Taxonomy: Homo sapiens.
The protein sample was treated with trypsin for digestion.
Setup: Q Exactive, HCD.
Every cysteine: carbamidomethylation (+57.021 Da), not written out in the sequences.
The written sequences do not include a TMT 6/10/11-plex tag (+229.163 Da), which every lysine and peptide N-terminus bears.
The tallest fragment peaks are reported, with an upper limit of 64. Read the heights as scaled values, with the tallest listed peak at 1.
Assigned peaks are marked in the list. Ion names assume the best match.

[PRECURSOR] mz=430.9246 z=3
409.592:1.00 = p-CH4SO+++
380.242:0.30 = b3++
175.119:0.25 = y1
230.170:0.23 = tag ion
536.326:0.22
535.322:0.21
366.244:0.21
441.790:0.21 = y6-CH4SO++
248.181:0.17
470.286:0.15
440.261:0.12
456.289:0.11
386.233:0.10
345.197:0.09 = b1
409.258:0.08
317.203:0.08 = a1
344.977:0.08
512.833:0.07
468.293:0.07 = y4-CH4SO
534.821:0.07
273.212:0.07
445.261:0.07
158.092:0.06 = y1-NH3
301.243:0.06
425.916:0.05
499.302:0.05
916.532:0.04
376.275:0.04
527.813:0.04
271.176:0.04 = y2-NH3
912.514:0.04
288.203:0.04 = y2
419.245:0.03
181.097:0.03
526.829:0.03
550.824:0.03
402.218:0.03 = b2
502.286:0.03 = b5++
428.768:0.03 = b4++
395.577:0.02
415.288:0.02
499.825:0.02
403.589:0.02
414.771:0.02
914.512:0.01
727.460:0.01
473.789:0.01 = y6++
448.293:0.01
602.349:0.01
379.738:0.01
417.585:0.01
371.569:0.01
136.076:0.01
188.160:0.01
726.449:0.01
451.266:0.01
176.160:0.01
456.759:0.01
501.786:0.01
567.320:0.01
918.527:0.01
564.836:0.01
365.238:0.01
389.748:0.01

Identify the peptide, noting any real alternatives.
DGKPM[+15.9949]LR
Match confidence: 99%
Lower-ranked matches: none close

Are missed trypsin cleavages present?
Missed cleavages: none.

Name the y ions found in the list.
y1, y2 and y6.

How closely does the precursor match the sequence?
That is an error of -0.9 ppm, since the calculated m/z is 430.9250.